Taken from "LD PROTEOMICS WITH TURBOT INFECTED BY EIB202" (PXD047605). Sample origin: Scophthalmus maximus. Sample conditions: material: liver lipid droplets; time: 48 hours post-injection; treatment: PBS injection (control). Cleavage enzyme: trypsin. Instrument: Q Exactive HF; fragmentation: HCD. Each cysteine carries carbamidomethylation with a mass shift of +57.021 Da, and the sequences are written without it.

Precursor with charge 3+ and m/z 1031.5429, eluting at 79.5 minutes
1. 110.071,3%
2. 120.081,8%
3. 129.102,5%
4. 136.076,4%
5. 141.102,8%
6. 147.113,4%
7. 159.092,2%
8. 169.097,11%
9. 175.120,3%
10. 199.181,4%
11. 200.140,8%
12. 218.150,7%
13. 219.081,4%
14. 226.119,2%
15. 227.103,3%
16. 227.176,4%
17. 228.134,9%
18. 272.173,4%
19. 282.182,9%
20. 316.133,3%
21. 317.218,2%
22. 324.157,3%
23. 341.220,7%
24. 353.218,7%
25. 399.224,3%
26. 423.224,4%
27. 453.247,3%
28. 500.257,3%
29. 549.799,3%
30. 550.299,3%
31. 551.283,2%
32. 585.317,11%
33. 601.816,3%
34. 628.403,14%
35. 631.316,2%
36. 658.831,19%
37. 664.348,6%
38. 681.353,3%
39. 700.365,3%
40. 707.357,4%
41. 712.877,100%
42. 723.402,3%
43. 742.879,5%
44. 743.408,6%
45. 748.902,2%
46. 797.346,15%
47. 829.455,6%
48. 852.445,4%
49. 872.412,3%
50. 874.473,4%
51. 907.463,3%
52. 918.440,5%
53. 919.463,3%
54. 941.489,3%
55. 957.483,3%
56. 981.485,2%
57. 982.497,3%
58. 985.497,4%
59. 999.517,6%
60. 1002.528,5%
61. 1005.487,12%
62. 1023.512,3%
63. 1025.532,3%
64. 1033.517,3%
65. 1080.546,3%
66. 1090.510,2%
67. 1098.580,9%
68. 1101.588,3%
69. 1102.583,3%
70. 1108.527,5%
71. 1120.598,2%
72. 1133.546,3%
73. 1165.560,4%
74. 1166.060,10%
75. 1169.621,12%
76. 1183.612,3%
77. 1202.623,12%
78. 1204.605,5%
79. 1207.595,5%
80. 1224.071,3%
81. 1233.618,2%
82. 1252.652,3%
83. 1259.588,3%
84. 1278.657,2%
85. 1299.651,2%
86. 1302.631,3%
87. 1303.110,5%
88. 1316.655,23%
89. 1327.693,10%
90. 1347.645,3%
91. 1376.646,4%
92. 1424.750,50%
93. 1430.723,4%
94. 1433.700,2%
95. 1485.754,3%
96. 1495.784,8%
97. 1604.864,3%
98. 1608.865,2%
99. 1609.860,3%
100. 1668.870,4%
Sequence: LIGDPNLEFVAM(ox)PALAPPEVQMDPTLVAK [99%]
Elemental formula: C140H226N32O42S2
Calculated monoisotopic mass: 3091.5974 Da
Explained intensity: 62%
Cleavages seen: 19 of 28
Measured neutral mass: 3091.607 Da
Annotation: 712.877 [y13++], 1424.750 [y13], 1316.655 [b12], 628.403 [y6], 1169.621 [b11], 169.097 [int. PA], 1327.693 [y12], 282.182 [int. PAL], 1098.580 [b10], 228.134 [int. NL], 1495.784 [y14], 120.081 [imm. F], 200.140 [y2-H2O], 141.102 [int. PA-CO], 218.150 [y2], 353.218 [int. PALA], 664.348 [y12++], 999.517 [b9], 129.102 [y1-H2O], 1002.528 [y9], 147.113 [y1], 985.497 [y9-NH3], 227.176 [b2], 199.181 [a2], 852.445 [b8], 219.081 [int. AM(ox)], 423.224 [int. PPEV], 1668.870 [b16], 874.473 [y8], 1609.860 [y15 isotope], 1252.652 [b12-CH4SO], 723.402 [b7], 700.365 [int. PNLEFV], 1025.532 [parent-H2O+++], 227.103 [int. PE], 324.157 [int. PPE], 1604.864 [b16-CH4SO], 982.497 [b9-NH3], 1102.583 [y10 isotope], 316.133 [int. AM(ox)P], 1101.588 [y10], 399.224 [b4], 1608.865 [y15], 317.218 [y3], 551.283 [int. PPEVQ]